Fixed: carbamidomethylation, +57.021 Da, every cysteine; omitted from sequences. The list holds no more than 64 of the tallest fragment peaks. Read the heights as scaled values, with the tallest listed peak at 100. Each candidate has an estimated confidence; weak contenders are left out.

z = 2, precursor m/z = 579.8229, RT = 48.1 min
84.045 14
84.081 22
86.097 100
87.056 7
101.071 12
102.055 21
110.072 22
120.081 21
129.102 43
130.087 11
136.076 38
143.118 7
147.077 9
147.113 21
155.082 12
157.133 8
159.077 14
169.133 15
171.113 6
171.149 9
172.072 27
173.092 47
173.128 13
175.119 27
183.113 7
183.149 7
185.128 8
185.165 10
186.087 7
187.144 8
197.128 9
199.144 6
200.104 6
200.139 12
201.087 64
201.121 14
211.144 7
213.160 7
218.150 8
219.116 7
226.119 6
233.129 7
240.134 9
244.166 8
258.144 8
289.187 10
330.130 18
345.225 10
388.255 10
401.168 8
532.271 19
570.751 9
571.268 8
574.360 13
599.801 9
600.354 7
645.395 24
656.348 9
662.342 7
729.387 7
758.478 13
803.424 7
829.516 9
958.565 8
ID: AEEALASVVAAK, high, 99%
Formula: C50H87N13O18 | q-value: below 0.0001 | Source protein: PCI domain-containing protein (Esi_0047_0017, D7G271) | Protein positions: 138-149 | Taxon: Ectocarpus siliculosus | Residues whose order the peaks leave open: A1-E2, S7-V8
Identified fragments: 84.05 imm. E-H2O, 84.08 imm. K-NH3, 86.10 imm. L/I, 102.06 imm. E, 129.10 y1-H2O, 130.09 y1-NH3, 147.11 y1, 173.09 a2, 200.14 y2-H2O, 201.09 b2, 201.12 y2-NH3, 218.15 y2, 240.13 internal ASV-H2O, 258.14 internal ASV, 289.19 y3, 330.13 b3, 388.26 y4, 401.17 b4, 574.36 y6, 645.40 y7, 758.48 y8, 829.52 y9, 958.57 y10

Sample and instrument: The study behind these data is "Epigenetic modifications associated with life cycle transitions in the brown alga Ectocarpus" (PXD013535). Sample origin: Ectocarpus siliculosus. Experimental condition: strain: Ec32; material: histones from isolated nuclei; extract: acid-extracted histones, SDS-PAGE gel band, protease digest. Proteins were cut into peptides with trypsin. The spectra come from Q Exactive HF-X, and fragmentation was by HCD.